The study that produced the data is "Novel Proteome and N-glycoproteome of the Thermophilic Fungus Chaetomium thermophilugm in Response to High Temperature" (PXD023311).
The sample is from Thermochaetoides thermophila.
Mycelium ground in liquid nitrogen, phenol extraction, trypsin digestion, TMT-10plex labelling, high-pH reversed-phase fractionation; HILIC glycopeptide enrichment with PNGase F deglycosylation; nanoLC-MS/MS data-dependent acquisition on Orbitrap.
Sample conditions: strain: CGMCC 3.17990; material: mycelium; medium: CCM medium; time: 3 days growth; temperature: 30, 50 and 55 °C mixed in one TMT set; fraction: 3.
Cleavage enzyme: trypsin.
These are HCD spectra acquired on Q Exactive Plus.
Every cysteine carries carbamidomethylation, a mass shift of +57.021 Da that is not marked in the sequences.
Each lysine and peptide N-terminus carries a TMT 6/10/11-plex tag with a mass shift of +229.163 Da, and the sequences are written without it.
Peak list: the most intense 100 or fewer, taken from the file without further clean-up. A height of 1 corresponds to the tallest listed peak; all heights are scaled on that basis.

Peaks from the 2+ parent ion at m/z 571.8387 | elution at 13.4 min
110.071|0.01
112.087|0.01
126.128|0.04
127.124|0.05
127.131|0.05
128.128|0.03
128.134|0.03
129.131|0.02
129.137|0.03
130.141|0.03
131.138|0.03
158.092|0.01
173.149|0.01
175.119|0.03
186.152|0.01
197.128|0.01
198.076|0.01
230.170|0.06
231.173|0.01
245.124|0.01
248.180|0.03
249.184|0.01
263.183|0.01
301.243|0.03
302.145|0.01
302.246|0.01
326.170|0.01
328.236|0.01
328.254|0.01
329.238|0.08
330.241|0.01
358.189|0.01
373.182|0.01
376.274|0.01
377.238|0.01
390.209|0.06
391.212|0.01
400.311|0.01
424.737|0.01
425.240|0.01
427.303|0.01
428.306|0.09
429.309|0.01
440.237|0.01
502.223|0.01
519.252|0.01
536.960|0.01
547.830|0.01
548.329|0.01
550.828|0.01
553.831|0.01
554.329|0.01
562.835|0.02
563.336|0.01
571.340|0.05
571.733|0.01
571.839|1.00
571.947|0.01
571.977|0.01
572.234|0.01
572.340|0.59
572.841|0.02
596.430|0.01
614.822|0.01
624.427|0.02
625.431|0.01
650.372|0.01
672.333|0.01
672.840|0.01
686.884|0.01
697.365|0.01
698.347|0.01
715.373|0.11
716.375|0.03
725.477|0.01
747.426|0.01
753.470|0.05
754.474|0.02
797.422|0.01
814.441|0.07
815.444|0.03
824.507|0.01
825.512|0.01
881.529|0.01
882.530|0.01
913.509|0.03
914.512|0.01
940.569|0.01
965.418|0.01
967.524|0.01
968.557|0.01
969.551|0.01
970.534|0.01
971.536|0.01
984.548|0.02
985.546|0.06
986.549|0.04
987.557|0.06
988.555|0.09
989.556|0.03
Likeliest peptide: VVPVEAGSR
Assignment confidence: very high
Modified residues: only the fixed ones
Chemical formula: C47[13C]4H88N13[15N]O15
Explained intensity: 65%
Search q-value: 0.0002
Protein: Tryptophan synthase (CTHT_0000630, G0RYU7)
Location: 457-465
Stretches of unproven order: P3-V4
Labelled peaks: 112.087 -> immonium R-NH3, 126.128 -> reporter, 127.124 -> reporter, 127.131 -> reporter, 128.128 -> reporter, 128.134 -> reporter, 129.131 -> reporter, 129.137 -> reporter, 130.141 -> reporter, 131.138 -> reporter, 158.092 -> y1-NH3, 175.119 -> y1, 197.128 -> internal VP, 230.170 -> tag ion, 231.173 -> tag ion isotope, 245.124 -> y2-NH3, 301.243 -> a1, 302.145 -> y3-NH3, 302.246 -> a1 isotope, 326.170 -> internal PVE, 329.238 -> b1, 330.241 -> b1 isotope, 358.189 -> y7++, 373.182 -> y4-NH3, 390.209 -> y4, 391.212 -> y4 isotope, 400.311 -> a2, 425.240 -> internal VPVE, 428.306 -> b2, 429.309 -> b2 isotope, 502.223 -> y5-NH3, 519.252 -> y5, 562.835 -> precursor-H2O++, 563.336 -> precursor-H2O++ isotope, 571.839 -> precursor++, 596.430 -> a4, 624.427 -> b4, 625.431 -> b4 isotope, 697.365 -> y7-H2O, 698.347 -> y7-NH3, 715.373 -> y7, 716.375 -> y7 isotope, 725.477 -> a5, 753.470 -> b5, 754.474 -> b5 isotope, 797.422 -> y8-NH3, 814.441 -> y8, 815.444 -> y8 isotope, 824.507 -> b6, 825.512 -> b6 isotope, 881.529 -> b7, 882.530 -> b7 isotope, 940.569 -> a8, 968.557 -> b8